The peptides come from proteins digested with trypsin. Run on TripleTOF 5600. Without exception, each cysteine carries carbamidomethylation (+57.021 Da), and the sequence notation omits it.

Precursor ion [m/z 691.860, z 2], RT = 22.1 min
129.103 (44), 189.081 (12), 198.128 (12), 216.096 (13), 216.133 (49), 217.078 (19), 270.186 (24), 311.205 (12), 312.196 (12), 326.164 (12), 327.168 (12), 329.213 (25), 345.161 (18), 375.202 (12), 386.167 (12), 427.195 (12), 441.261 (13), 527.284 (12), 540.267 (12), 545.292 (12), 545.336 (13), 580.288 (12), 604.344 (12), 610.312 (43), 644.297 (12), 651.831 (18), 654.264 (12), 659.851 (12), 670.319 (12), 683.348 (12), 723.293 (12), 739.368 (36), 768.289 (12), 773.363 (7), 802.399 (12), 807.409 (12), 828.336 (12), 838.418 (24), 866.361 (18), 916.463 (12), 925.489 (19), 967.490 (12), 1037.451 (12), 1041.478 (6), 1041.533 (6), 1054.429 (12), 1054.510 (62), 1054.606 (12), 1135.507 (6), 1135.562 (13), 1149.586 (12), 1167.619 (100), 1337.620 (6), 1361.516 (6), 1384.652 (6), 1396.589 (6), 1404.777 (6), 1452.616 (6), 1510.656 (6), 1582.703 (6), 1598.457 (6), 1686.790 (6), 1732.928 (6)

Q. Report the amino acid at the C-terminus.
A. K = lysine.

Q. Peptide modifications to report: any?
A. No modifications to list.

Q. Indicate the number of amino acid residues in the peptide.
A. It contains 12 residues.

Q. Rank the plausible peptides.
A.
  SKLSEVEFTNTK (0.99)

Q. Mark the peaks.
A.
* 129.103 = y1-H2O
* 198.128 = b2-H2O
* 216.133 = b2
* 311.205 = b3-H2O
* 312.196 = b3-NH3
* 329.213 = b3
* 527.284 = b5-H2O
* 545.292 = b5
* 610.312 = y5
* 683.348 = prec-NH3^2
* 739.368 = y6
* 838.418 = y7
* 967.490 = y8
* 1054.510 = y9
* 1135.562 = b10
* 1149.586 = y10-H2O

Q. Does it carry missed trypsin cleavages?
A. 1: after K2.

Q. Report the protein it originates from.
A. Periplakin (A0A8C1TQK6), residues 1505 to 1516 (not unique: other genes encoding it, 11).

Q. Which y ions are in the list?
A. y5, y6, y7, y8 and y9.

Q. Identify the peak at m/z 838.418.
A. The peak at m/z 838.418 is the ion y7, which here means the last 7 residues (VEFTNTK), charge 1+.